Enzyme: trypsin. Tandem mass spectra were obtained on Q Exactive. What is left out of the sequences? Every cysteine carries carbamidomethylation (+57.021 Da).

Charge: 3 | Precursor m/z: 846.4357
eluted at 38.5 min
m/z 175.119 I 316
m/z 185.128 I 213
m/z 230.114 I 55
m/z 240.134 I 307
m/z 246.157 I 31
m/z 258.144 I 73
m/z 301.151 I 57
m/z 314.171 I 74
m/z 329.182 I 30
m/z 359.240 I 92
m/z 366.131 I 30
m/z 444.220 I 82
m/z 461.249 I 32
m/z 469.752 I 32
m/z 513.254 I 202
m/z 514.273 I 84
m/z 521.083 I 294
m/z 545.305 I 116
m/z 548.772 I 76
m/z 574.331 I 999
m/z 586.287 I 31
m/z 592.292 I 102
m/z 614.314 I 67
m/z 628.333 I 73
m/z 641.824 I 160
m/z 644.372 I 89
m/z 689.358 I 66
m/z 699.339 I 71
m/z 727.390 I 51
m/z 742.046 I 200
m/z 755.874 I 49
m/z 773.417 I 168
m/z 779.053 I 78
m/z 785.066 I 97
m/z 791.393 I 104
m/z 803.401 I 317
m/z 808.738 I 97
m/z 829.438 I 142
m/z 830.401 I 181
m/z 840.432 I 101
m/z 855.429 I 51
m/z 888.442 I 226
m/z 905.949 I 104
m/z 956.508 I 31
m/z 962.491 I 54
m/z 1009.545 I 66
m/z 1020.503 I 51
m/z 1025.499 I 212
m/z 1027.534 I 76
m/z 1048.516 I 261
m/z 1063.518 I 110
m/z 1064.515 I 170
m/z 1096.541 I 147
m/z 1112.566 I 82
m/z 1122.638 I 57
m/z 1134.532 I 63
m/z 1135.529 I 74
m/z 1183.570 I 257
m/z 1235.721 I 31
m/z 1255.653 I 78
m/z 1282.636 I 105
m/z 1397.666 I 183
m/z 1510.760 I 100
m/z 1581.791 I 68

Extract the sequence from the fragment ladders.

With a charge of 3+, the precursor at m/z 846.4357 amounts to 2536.285 Da as a neutral molecule.

The y ladder begins at 19.018 (water plus a proton) and is read from the C-terminus:
y1 175.119: +156.101 = R
y2 246.157: +71.038 = A
y3 359.240: +113.083 = L/I
y(n) 545.305: +186.065 = a gap, perhaps W, or A + D, or E + G
y(n) 644.372: +99.067 = V
y(n) 773.417: +129.045 = E
y(n) 888.442: +115.025 = D
y(n) 1025.499: +137.057 = H
y(n) 1096.541: +71.042 = A
y(n) 1183.570: +87.029 = S
y(n) 1282.636: +99.066 = V
y(n) 1397.666: +115.030 = D
y(n) 1510.760: +113.094 = L/I
y(n) 1581.791: +71.031 = A
Last y ion to MH+: 955.50 = a stretch of undetermined residues

b ladder (N-terminus first), start = proton (1.007):
b2 185.128: +184.121 = a gap, perhaps A + L/I
b3 314.171: +129.043 = E
b(n) 614.314: +300.143 = a stretch of undetermined residues
b(n) 727.390: +113.076 = L/I
b(n) 956.508: +229.118 = a gap, perhaps Q + T
b(n) 1027.534: +71.026 = A
b(n) 1255.653: +228.119 = a gap, perhaps D + L/I, or E + V

Putting the steps together: [gap 184.121]E[gap 300.143]L[gap 229.118]ALDVSAHDEV[gap 186.065]LAR. This is not a full sequence. Leu and Ile weigh the same, so both are written L.

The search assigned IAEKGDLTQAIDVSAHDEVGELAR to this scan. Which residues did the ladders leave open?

Gap 184.121 -> IA (184.121)
Gap 300.143 -> KGD (300.143)
Gap 229.118 -> TQ (229.106)
Gap 186.065 -> GE (186.064)
Peptide mass: 2536.277 Da (calculated).

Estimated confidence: 99%
Assigned peaks: y1 = 175.119, b2 = 185.128, internal TQ = 230.114, internal EK-18 = 240.134, y2 = 246.157, internal EK = 258.144, internal KGD = 301.151, b3 = 314.171, internal AEK = 329.182, y3 = 359.240, b9-18^2 = 469.752, y9^2 = 513.254, b10^2 = 514.273, y5 = 545.305, y10^2 = 548.772, y11^2 = 592.292, b6 = 614.314, b12^2 = 628.333, y12^2 = 641.824, y6 = 644.372, y13^2 = 699.339, b7 = 727.390, y21^3 = 742.046, y14^2 = 755.874, y7 = 773.417, y15^2 = 791.393, y23^3 = 808.738, p-18^3 = 840.432, y16^2 = 855.429, y8 = 888.442, y17^2 = 905.949, b9 = 956.508, y18^2 = 962.491, y9 = 1025.499, b10 = 1027.534, y20^2 = 1048.516, y10 = 1096.541, y21^2 = 1112.566, y11 = 1183.570, b12 = 1255.653, y12 = 1282.636, y13 = 1397.666, y14 = 1510.760, y15 = 1581.791